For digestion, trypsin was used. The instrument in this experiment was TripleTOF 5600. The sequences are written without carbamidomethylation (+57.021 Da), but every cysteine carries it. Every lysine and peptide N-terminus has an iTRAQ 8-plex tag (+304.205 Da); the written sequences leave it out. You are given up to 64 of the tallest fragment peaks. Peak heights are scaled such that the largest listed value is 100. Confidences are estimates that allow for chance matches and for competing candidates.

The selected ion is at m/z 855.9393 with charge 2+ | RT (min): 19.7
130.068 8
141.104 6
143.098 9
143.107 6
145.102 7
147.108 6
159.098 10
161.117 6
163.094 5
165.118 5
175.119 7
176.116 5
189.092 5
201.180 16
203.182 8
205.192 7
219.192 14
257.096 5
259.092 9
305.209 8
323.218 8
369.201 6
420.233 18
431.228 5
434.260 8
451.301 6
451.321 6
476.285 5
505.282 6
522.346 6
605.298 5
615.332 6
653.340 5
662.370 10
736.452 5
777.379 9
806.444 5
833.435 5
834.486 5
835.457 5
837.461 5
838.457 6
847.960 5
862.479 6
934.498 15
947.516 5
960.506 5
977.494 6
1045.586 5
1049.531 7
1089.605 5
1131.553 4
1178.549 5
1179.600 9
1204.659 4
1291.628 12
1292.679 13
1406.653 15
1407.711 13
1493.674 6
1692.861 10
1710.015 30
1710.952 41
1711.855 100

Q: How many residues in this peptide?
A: It contains 12 residues.

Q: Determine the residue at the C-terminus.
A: R = arginine.

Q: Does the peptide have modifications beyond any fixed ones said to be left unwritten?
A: No modifications to list.

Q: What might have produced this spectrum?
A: DIEDVTEETVTR
Confidence: near certain

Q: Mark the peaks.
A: 175.119: y1; 476.285: y4; 934.498: y8; 1049.531: y9; 1178.549: y10; 1291.628: y11; 420.233: b1; 662.370: b3; 777.379: b4; 977.494: b6

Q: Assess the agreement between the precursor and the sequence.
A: The mass error is +0.8 ppm, as the calculated m/z is 855.9386.